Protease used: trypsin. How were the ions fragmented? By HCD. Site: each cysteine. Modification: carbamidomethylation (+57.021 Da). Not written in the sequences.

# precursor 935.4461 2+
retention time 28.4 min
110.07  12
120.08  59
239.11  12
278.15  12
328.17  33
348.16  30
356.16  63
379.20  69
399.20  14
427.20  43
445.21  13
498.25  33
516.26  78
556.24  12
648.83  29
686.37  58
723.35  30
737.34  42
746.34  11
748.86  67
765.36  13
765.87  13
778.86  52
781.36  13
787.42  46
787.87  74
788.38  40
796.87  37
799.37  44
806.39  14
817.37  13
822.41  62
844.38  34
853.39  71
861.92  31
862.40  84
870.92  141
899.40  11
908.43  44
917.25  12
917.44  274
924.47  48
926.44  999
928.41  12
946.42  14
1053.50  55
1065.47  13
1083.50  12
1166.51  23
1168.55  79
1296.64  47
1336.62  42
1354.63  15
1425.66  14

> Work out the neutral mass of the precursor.
M = (m/z − 1.00728) × 2 = 1868.878 Da.

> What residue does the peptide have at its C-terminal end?
Residue: lysine (K).

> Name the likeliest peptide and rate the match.
EPFAEKDEHTGIHTMK
Confidence in the match: high

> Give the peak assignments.
y2+: 278.15
y3+: 379.20
y4+: 516.26
y6+: 686.37
y7+: 787.42
y8+: 924.47
y9+: 1053.50
y10+: 1168.55
y11+: 1296.64
y11++: 648.83
y12+: 1425.66
y13++: 748.86
y14++: 822.41
y15++: 870.92
b4+: 445.21
b7+: 817.37
b8+: 946.42
b12+: 1354.63
b13++: 746.34
b14++: 796.87
b15++: 862.40
y4-H2O+: 498.25
y15-H2O++: 861.92
b3-H2O+: 356.16
b4-H2O+: 427.20
b5-H2O+: 556.24
b7-H2O+: 799.37
b8-H2O+: 928.41
b9-H2O+: 1065.47
b10-H2O+: 1166.51
b12-H2O+: 1336.62
b13-H2O++: 737.34
b14-H2O++: 787.87
b15-H2O++: 853.39
parent-H2O++: 926.44
internal HT: 239.11
internal FAE: 348.16
Imm-H: 110.07
Imm-F: 120.08

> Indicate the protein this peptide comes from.
Protein FAM9A (FAM9A, Q8IZU1), residues 104 to 119.

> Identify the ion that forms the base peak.
The peak at m/z 926.44 is parent-H2O++: the whole peptide after loss of water.

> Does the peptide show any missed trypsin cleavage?
1: after K6.

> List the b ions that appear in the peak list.
b4, b7, b8, b12, b13, b14 and b15.